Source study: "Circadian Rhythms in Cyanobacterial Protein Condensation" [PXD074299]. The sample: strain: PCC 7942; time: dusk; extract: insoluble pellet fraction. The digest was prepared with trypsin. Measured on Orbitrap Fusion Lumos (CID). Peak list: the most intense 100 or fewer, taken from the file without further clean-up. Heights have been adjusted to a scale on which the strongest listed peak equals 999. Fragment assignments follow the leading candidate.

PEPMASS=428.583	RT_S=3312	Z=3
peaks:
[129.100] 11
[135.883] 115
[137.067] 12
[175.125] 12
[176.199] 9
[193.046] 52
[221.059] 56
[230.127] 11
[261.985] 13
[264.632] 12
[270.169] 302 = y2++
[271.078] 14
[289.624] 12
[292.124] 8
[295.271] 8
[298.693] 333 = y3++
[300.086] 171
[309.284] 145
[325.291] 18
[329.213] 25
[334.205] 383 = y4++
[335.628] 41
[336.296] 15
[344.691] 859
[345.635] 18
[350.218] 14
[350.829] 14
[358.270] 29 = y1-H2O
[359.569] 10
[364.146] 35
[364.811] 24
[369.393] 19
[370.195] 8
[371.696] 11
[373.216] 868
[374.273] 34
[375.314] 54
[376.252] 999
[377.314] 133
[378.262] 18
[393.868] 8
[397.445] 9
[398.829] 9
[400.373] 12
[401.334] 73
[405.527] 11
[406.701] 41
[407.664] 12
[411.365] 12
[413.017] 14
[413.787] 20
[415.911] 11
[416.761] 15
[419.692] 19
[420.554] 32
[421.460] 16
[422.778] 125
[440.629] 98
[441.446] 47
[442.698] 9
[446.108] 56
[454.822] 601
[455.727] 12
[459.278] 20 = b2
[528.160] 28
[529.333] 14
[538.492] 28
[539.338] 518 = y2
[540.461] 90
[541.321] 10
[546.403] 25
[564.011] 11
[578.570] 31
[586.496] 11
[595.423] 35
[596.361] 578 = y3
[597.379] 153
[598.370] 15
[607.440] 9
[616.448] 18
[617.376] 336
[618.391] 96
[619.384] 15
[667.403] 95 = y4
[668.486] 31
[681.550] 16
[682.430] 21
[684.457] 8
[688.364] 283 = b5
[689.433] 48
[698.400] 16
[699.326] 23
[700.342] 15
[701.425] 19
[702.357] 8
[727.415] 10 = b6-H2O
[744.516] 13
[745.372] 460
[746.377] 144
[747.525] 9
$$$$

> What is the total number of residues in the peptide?
Residues: 8.

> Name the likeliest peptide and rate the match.
(tmt)-TQSAAGYK(tmt) (prob. 0.95)

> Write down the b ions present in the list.
b2 and b5.

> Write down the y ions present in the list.
y2, y3 and y4.

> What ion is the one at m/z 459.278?
The peak at m/z 459.278 is b2: the first 2 residues (TQ), charge 1+.